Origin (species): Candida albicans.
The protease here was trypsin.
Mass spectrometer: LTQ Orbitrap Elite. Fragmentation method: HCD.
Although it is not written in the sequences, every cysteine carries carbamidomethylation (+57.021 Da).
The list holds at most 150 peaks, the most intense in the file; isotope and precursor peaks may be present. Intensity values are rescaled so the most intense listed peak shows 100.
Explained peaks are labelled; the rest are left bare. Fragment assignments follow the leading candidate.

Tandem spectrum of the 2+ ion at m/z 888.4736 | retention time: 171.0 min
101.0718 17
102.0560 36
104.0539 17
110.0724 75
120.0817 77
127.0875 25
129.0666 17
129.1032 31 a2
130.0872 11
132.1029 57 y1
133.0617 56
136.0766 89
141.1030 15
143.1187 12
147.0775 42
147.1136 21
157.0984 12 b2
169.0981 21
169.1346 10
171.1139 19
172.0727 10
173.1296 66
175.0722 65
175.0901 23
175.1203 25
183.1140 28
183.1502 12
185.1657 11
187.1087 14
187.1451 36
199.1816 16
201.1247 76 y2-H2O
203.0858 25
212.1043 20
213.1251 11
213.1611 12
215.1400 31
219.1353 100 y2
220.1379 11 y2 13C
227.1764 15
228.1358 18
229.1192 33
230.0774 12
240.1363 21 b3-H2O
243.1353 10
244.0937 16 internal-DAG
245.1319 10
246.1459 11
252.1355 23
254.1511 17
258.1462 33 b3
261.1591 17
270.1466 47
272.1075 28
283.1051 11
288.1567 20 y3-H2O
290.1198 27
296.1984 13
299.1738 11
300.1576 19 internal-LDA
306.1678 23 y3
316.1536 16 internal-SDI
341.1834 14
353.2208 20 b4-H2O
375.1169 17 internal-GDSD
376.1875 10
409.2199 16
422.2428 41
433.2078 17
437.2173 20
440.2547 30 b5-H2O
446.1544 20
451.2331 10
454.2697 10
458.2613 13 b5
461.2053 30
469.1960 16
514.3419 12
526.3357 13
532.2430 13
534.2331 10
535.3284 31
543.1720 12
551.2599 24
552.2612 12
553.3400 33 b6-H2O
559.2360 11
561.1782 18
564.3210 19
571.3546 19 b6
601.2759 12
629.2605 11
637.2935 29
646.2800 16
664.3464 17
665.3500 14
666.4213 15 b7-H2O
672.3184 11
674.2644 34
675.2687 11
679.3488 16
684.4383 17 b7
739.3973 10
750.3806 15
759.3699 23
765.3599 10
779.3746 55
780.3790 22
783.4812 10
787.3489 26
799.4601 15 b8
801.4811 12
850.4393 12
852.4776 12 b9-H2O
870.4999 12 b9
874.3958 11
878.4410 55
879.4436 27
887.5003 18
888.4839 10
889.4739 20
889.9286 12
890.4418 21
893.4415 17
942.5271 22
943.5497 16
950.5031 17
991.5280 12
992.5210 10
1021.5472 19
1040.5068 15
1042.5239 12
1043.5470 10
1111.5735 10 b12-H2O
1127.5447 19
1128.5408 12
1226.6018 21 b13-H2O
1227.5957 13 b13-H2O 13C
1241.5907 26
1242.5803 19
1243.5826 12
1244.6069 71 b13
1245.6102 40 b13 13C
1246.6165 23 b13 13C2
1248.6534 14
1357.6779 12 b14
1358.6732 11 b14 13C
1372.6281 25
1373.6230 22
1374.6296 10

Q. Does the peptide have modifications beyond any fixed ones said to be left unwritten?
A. No, none to report.

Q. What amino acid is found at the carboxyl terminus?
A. Residue: leucine or isoleucine (L/I).

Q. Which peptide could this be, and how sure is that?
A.
#1 VGTLSILDAGDSDILSSI (0.99)

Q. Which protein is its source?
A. Large ribosomal subunit protein eL30 (RPL30, A0A1D8PM75), residues 89 to 106.

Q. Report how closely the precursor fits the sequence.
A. Compared with the calculated m/z (888.4673), the error amounts to +7.1 ppm.